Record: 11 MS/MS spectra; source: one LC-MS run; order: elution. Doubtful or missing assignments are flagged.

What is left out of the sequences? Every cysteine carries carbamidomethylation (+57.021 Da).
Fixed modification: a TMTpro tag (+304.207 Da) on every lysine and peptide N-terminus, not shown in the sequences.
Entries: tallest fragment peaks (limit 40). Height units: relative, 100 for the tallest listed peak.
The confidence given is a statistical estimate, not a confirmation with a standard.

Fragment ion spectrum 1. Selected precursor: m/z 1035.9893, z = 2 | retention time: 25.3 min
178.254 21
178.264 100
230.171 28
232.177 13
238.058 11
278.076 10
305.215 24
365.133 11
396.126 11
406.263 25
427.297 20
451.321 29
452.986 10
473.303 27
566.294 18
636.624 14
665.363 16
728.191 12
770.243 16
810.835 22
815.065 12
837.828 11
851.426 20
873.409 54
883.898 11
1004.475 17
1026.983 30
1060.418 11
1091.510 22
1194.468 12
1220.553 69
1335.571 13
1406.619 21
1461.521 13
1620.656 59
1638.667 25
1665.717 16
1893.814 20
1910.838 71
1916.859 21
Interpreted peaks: 1220.553 [y8], 1620.656 [b12], 1026.983 [precursor-H2O²⁺], 451.321 [y1], 406.263 [b1], 305.215 [whole tag], 1091.510 [y7], 1406.619 [y10], 851.426 [b5], 566.294 [b2], 1004.475 [y6], 665.363 [b3], 1665.717 [y12], 1335.571 [y9]
Peptide call: TCVADESAANCDK, carrying a sodium ion in place of a proton (+21.982 Da) at an undetermined site (confidence 0.90)

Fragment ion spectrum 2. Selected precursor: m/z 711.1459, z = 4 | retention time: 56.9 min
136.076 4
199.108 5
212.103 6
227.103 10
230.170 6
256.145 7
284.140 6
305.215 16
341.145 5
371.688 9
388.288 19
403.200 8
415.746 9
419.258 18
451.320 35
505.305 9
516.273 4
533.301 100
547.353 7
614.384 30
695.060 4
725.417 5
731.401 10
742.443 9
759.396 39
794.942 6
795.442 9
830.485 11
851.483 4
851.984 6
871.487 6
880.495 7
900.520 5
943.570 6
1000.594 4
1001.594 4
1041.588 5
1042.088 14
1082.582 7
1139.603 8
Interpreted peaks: 533.301 [b2], 759.396 [b4], 451.320 [y1], 614.384 [y2], 419.258 [b1], 305.215 [whole tag], 1042.088 [y12²⁺ 13C], 830.485 [internal PWNK], 731.401 [a4], 227.103 [internal PE], 795.442 [b8²⁺ 13C], 505.305 [a2], 742.443 [y3], 1139.603 [y7], 1082.582 [y6], 256.145 [internal PW-CO], 547.353 [internal NK], 284.140 [internal PW], 794.942 [b8²⁺], 871.487 [y4], 943.570 [internal PWNKL], 212.103 [internal NP], 851.984 [b9²⁺ 13C], 341.145 [internal NPE], 1041.588 [y12²⁺], 199.108 [internal PE-CO], 725.417 [y3-NH3], 516.273 [b2-NH3], 1001.594 [internal PWNKLG 13C], 1000.594 [internal PWNKLG], 136.076 [imm(Y)], 851.483 [b9²⁺]
Peptide call: NNPEPWNKLGPNEQYK picked at isotope +1 (confidence 0.98)

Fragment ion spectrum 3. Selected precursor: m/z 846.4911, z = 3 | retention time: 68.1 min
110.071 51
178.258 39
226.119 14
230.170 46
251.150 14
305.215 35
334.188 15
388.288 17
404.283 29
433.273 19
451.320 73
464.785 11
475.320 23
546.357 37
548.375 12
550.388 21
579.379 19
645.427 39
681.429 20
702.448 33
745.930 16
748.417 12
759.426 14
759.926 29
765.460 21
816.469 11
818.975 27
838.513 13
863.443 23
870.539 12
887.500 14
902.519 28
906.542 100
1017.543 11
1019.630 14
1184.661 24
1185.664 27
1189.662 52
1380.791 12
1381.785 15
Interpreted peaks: 906.542 [y5], 451.320 [y1], 110.071 [imm(H)], 645.427 [b4], 546.357 [b3], 305.215 [whole tag], 702.448 [b5], 404.283 [b1], 759.926 [b14²⁺ 13C], 1185.664 [b11 13C], 1184.661 [b11], 475.320 [b2], 550.388 [y2], 681.429 [y3], 334.188 [internal PVH], 1381.785 [b13 13C], 759.426 [b14²⁺], 226.119 [internal PQ], 1019.630 [y6], 251.150 [internal HL], 1380.791 [b13], 870.539 [b7]
Peptide call: VAAVGPAGAGEPVHLPQMVK picked at isotope +1 (confidence 0.99)

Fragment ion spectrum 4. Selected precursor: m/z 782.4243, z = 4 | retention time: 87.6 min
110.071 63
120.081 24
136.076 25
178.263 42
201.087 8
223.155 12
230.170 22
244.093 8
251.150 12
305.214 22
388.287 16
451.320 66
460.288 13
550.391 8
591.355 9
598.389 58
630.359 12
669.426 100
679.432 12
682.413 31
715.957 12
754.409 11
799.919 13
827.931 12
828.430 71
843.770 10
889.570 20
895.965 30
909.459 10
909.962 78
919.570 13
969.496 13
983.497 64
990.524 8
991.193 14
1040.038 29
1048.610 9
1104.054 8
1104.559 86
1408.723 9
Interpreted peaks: 669.426 [y3], 1104.559 [b14²⁺], 909.962 [b11²⁺], 828.430 [b10²⁺], 451.320 [y1], 983.497 [b12²⁺], 110.071 [imm(H)], 598.389 [y2], 1040.038 [b13²⁺], 136.076 [imm(Y)], 120.081 [imm(F)], 305.214 [whole tag], 919.570 [y5], 799.919 [b9²⁺], 460.288 [y5²⁺], 251.150 [internal HL], 223.155 [internal HL-CO], 630.359 [b5²⁺], 843.770 [b17³⁺], 1048.610 [y6]
Peptide call: YETEKN[Ammonia-loss]NGAGYFLEHLAFK (confidence 0.35); alternatively YETEKNN[Ammonia-loss]GAGYFLEHLAFK (confidence 0.35); alternatively none of these (confidence 0.30)
The doubt is over which residue is modified.

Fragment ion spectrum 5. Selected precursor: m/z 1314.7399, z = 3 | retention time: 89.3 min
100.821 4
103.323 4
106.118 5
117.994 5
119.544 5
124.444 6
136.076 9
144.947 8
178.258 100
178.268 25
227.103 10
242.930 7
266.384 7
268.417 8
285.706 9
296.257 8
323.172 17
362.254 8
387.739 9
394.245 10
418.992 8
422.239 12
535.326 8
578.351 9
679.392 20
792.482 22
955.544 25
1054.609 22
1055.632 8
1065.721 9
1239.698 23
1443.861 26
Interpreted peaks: 1443.861 [y11], 955.544 [b6], 1239.698 [b9], 1054.609 [b7], 792.482 [b5], 679.392 [b4], 323.172 [internal PPQ], 422.239 [internal PPQV], 578.351 [b3], 136.076 [imm(Y)], 535.326 [internal PPQVL]
Peptide call: SSVTLYVNAPEPPQVLQELQPVTVQSGKPAR picked at isotope +1 (confidence 0.55); alternatively none of these (confidence 0.45)

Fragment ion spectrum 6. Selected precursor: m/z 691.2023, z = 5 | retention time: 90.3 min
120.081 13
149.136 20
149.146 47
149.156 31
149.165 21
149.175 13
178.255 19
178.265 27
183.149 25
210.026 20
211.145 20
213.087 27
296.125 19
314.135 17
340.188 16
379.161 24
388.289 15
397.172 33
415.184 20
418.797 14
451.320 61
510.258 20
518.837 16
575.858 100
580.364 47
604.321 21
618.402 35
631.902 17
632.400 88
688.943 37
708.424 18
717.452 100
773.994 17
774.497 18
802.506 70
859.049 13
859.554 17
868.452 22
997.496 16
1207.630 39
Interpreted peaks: 575.858 [b5²⁺], 717.452 [b8²⁺], 632.400 [b6²⁺], 802.506 [b10²⁺], 451.320 [y1], 580.364 [y2], 1207.630 [y7], 688.943 [b7²⁺], 213.087 [internal PD], 183.149 [internal LP-CO], 868.452 [y4], 604.321 [y7²⁺], 211.145 [internal LP], 415.184 [internal PDTT], 296.125 [internal PDT-H2O], 708.424 [y3], 774.497 [b9²⁺ 13C], 314.135 [internal PDT], 773.994 [b9²⁺], 859.554 [b11²⁺ 13C], 340.188 [internal PIE], 518.837 [b4²⁺], 997.496 [y5], 418.797 [b2²⁺], 859.049 [b11²⁺]
Peptide call: VKAENIIGLGLPDTTIPIECQEK picked at isotope +1 (confidence 0.99)

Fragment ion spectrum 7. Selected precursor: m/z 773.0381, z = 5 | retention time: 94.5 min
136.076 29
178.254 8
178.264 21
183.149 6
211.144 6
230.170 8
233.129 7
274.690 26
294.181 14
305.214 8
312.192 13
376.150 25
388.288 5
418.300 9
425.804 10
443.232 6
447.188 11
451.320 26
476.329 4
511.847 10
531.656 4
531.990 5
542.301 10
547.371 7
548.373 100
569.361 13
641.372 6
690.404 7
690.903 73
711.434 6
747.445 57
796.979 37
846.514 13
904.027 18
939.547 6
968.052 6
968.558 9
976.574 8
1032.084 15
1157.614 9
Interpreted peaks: 548.373 [y2], 690.903 [b7²⁺], 747.445 [b8²⁺], 796.979 [b9²⁺], 136.076 [imm(Y)], 274.690 [y2²⁺], 451.320 [y1], 376.150 [internal PYD], 904.027 [b11²⁺], 1032.084 [b14²⁺], 294.181 [internal PLT-H2O], 312.192 [internal PLT], 846.514 [b10²⁺], 569.361 [b5²⁺], 447.188 [internal PYDA], 511.847 [b4²⁺], 425.804 [b2²⁺], 542.301 [internal PLTMV], 418.300 [b1], 1157.614 [y7], 968.558 [b13²⁺ 13C], 305.214 [whole tag], 211.144 [internal PL], 968.052 [b13²⁺], 443.232 [internal PLTM], 711.434 [y3], 939.547 [b12²⁺], 183.149 [internal PL-CO], 641.372 [internal PLTMVV], 476.329 [b3²⁺]
Peptide call: IKTADQDLVVDAGQPLTMVVPYDAYPK picked at isotope +1 (confidence 0.99)

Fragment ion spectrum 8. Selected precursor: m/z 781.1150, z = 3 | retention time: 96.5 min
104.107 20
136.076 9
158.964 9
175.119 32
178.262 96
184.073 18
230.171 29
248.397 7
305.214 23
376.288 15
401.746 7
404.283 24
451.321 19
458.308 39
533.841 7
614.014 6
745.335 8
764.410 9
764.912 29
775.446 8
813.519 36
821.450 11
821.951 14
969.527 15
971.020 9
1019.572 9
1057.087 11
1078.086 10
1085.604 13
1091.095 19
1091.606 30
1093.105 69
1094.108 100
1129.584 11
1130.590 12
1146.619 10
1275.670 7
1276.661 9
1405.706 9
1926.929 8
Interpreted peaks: 458.308 [y4], 813.519 [y7], 175.119 [y1], 764.912 [b7²⁺], 404.283 [b1], 305.214 [whole tag], 969.527 [y13²⁺], 376.288 [a1], 821.951 [b8²⁺ 13C], 1130.590 [y9-NH3 13C], 821.450 [b8²⁺], 1129.584 [y9-NH3], 1146.619 [y9], 971.020 [b11²⁺], 775.446 [precursor-NH3³⁺], 533.841 [b4²⁺], 1275.670 [y10]
Peptide call: VTKEEW[Dioxidation]DIIEGLIR (confidence 0.90)

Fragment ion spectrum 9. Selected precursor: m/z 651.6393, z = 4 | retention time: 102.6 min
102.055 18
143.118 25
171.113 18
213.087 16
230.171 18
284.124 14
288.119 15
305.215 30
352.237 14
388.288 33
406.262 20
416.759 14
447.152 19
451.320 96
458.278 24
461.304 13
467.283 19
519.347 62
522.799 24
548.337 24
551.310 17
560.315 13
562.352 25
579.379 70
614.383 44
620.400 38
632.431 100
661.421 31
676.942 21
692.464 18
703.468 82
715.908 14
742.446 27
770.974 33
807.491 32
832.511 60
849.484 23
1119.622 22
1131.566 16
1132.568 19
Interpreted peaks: 632.431 [b3], 451.320 [y1], 703.468 [b4], 579.379 [y2], 519.347 [b2], 832.511 [b5], 620.400 [y5²⁺], 770.974 [y8²⁺], 807.491 [y4], 661.421 [internal LKD], 305.215 [whole tag], 562.352 [y2-NH3], 548.337 [internal KD], 1119.622 [b8], 676.942 [y6²⁺], 406.262 [b1], 102.055 [imm(E)], 692.464 [y3], 288.119 [internal TEG]
Peptide call: TILAETEGMLKDLQK picked at isotope +1 (confidence 0.99)

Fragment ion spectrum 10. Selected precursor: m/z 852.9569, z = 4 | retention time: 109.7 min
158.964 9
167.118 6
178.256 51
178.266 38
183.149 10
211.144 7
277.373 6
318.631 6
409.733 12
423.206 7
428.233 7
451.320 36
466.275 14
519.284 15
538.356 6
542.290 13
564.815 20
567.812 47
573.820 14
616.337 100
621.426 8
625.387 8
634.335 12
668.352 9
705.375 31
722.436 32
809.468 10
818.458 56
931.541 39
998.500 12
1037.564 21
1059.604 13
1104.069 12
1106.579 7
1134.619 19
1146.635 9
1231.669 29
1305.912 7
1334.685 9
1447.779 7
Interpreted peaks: 616.337 [y9²⁺], 818.458 [b5], 567.812 [y8²⁺], 931.541 [b6], 451.320 [y1], 722.436 [y4], 705.375 [b4], 1231.669 [y9], 1037.564 [y7], 1134.619 [y8], 519.284 [y7²⁺], 1059.604 [b7], 634.335 [b3], 809.468 [y5], 1334.685 [b10], 1146.635 [b8], 625.387 [y3], 423.206 [internal PPPM], 1447.779 [b11], 538.356 [y2]
Peptide call: EAEALLQSMGLTTDSP[Oxidation]IVPPPMSPSSK picked at isotope +1 (confidence 0.65); alternatively EAEALLQSM[Oxidation]GLTTDSPIVPPPMSPSSK picked at isotope +1 (confidence 0.30)
The doubt is over which residue is modified.

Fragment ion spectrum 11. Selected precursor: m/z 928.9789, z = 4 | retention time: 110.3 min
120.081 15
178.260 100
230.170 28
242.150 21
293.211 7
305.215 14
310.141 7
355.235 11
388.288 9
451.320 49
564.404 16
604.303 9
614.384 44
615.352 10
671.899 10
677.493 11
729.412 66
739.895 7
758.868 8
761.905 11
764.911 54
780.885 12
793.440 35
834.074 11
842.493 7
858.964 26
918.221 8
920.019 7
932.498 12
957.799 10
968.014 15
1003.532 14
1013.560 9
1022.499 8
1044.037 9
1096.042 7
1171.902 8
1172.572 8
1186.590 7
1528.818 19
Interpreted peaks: 729.412 [y3], 451.320 [y1], 614.384 [y2], 120.081 [imm(F)], 305.215 [whole tag], 761.905 [y11²⁺], 615.352 [b5²⁺], 671.899 [b6²⁺], 1013.560 [y6], 310.141 [internal PPD], 1096.042 [b13²⁺], 842.493 [y4]
Peptide call: FSKEEIDQM[Oxidation]FAAFPPDVTGNLDYK, carrying a sodium ion in place of a proton (+21.982 Da) at an undetermined site (confidence 0.40); alternatively none of these (confidence 0.60)

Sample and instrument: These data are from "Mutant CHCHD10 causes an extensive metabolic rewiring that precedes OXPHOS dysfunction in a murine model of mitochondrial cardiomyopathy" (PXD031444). Taxonomy: Mus musculus. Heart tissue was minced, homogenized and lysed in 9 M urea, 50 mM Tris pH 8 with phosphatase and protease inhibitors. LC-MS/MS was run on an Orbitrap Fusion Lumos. Experimental condition: material: heart. Protease used: trypsin. The instrument was Orbitrap Fusion Lumos, and the fragmentation method was HCD.